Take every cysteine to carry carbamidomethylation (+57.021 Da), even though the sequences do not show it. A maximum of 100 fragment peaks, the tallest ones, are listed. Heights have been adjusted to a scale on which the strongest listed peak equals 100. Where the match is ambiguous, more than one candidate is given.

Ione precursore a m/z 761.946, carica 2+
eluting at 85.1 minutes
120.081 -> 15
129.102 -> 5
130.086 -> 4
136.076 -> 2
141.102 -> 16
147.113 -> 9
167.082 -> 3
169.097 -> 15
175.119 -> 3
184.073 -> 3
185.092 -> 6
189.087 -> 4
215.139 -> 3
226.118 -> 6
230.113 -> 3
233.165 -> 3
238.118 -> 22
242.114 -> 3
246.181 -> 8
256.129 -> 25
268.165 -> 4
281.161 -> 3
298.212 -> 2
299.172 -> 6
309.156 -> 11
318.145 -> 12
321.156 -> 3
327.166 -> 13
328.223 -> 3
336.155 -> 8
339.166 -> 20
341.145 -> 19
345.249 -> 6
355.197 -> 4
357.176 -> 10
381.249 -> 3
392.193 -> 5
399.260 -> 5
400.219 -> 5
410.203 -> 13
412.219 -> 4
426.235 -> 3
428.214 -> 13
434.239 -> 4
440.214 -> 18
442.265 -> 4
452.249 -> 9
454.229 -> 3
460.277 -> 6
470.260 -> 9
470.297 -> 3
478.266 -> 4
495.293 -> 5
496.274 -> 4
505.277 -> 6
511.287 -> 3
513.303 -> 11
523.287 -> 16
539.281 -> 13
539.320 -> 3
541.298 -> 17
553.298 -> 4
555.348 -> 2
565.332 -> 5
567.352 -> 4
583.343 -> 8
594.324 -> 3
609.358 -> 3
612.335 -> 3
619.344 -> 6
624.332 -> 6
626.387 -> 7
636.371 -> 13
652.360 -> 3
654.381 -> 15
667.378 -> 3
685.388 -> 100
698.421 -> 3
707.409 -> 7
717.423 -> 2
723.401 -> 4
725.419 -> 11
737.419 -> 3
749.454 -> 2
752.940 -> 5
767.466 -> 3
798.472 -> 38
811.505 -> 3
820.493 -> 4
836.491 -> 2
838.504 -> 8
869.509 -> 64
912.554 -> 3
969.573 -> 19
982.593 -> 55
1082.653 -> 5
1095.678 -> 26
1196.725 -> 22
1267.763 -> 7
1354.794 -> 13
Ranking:
1) APSATLLALPQDVVK [0.99]
Modified residues: none | Chemical formula: C69H119N17O21 | Theoretical neutral mass: 1521.8766 Da | Intensity explained: 76% | Source protein: 40s ribosomal protein s5-1 (A0A0F7SQ88) | Position in protein: 2-16 | Taxon: Phaffia rhodozyma | Order not shown by the fragments: A1-P2, P10-Q11
Annotation: 147.113 is y1, 246.181 is y2, 345.249 is y3, 460.277 is y4, 685.388 is y6, 798.472 is y7, 869.509 is y8, 982.593 is y9, 1095.678 is y10, 1196.725 is y11, 1267.763 is y12, 1354.794 is y13, 169.097 is b2, 256.129 is b3, 327.166 is b4, 428.214 is b5, 541.298 is b6, 654.381 is b7, 725.419 is b8, 838.504 is b9, 129.102 is y1-H2O, 130.086 is y1-NH3, 328.223 is y3-NH3, 442.265 is y4-H2O, 667.378 is y6-H2O, 717.423 is y14-H2O(2+), 238.118 is b3-H2O, 309.156 is b4-H2O, 410.203 is b5-H2O, 523.287 is b6-H2O, 636.371 is b7-H2O, 707.409 is b8-H2O, 820.493 is b9-H2O, 141.102 is a2, 299.172 is a4, 400.219 is a5, 513.303 is a6, 626.387 is a7, 752.940 is p-H2O(2+), 167.082 is int. PS-H2O, 185.092 is int. PS, 215.139 is int. TL, 226.118 is int. PQ, 298.212 is int. LLA, 341.145 is int. PQD, 357.176 is int. PSAT, 399.260 is int. ATLL, 440.214 is int. PQDV, 454.229 is int. LPQD, 470.260 is int. PSATL, 539.281 is int. PQDVV, 583.343 is int. PSATLL

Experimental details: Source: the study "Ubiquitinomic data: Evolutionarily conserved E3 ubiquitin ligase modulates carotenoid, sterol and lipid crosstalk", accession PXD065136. The material is from Phaffia rhodozyma. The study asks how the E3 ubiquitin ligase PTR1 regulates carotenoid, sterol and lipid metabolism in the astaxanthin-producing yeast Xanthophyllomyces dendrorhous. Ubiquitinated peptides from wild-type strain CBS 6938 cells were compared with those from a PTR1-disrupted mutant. Conditions of this sample: strain: CBS 6938; genotype: wild type; material: cells; time: 12 h culture; extract: K-ε-GG ubiquitin remnant peptide enrichment. Protease used: trypsin. Run on Q Exactive HF-X, fragmented with HCD.